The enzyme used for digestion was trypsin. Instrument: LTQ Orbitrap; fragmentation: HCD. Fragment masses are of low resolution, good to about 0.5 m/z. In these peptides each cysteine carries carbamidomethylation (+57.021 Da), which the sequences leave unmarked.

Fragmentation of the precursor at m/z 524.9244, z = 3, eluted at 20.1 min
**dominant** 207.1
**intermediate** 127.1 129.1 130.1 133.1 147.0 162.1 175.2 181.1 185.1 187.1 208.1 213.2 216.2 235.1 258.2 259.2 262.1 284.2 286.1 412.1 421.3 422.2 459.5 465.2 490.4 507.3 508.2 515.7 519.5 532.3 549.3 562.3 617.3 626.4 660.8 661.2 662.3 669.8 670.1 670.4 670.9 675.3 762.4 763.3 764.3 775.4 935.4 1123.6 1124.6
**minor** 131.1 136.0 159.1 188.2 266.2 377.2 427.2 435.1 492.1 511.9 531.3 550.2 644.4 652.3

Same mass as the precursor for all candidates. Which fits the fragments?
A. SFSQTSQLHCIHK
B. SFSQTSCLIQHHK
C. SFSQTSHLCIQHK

B, that is, SFSQTSCLIQHHK. Count of matched b and y ions: 9 for A, 13 for B and 11 for C.

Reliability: 0.99
Peak labels: 207.1 is a2, 235.1 is b2, 670.1 is y11 2+, 562.3 is y9 2+, 662.3 is y5, 421.3 is y3, 1123.6 is y9, 129.1 is y1-H2O, 549.3 is y4, 284.2 is y2, 935.4 is y7, 147.0 is y1, 626.4 is y10 2+, 532.3 is y4-NH3, 1124.6 is y9 iso1, 775.4 is y6, 531.3 is y4-H2O, 266.2 is y2-H2O, 644.4 is y5-H2O, 511.9 is y8 2+